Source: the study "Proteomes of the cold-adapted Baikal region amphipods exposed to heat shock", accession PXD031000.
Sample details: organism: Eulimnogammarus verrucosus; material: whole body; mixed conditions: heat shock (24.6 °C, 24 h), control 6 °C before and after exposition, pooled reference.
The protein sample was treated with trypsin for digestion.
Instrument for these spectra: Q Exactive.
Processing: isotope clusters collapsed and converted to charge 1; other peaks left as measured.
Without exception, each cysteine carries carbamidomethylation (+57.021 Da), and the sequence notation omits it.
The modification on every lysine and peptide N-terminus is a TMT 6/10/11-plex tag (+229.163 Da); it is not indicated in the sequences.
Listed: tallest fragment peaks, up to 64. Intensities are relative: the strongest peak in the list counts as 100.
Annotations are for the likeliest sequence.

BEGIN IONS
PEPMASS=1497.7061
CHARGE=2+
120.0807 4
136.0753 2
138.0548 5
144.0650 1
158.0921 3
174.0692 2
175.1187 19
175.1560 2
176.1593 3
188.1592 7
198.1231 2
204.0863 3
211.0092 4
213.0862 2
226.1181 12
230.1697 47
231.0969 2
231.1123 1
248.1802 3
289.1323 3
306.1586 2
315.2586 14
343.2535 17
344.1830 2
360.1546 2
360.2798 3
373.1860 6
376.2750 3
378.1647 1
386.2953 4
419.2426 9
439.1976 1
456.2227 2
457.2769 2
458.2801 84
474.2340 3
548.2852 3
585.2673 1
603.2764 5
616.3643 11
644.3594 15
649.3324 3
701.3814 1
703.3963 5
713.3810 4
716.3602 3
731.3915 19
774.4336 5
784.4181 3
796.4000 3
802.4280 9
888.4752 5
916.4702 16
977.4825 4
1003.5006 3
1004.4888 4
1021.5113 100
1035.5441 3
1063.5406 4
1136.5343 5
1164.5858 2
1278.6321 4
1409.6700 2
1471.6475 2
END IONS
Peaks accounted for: 120.0807 immonium F; 136.0753 immonium Y; 158.0921 y1-NH3; 175.1187 y1; 198.1231 int. PQ-CO; 213.0862 int. DP; 226.1181 int. PQ; 230.1697 whole tag; 231.0969 int. TE; 289.1323 y2-NH3; 306.1586 y2; 315.2586 a1; 343.2535 b1; 344.1830 int. TEL; 360.1546 int. FTE-H2O; 373.1860 int. PQF; 378.1647 int. FTE; 419.2426 y3; 458.2801 b2; 474.2340 int. PQFT; 548.2852 y4; 603.2764 int. PQFTE; 616.3643 a3; 644.3594 b3; 649.3324 y5; 703.3963 a4; 713.3810 b4-H2O; 716.3602 int. PQFTEL; 731.3915 b4; 774.4336 a5; 784.4181 b5-H2O; 796.4000 y6; 802.4280 b5; 888.4752 a6; 916.4702 b6; 1003.5006 y8-H2O; 1004.4888 y8-NH3; 1021.5113 y8; 1035.5441 a7; 1063.5406 b7; 1136.5343 y9; 1164.5858 b8; 1278.6321 b9; 1409.6700 b10; 1471.6475 y12
Ranked matches:
#1 LDWSANFTNMLGYDDPQFTELMR with an M+1 precursor (firm)
Monoisotopic mass: 2992.3938 Da
Matched intensity: 90%
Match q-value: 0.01
Observed mass: 2993.398 Da (M+1 peak)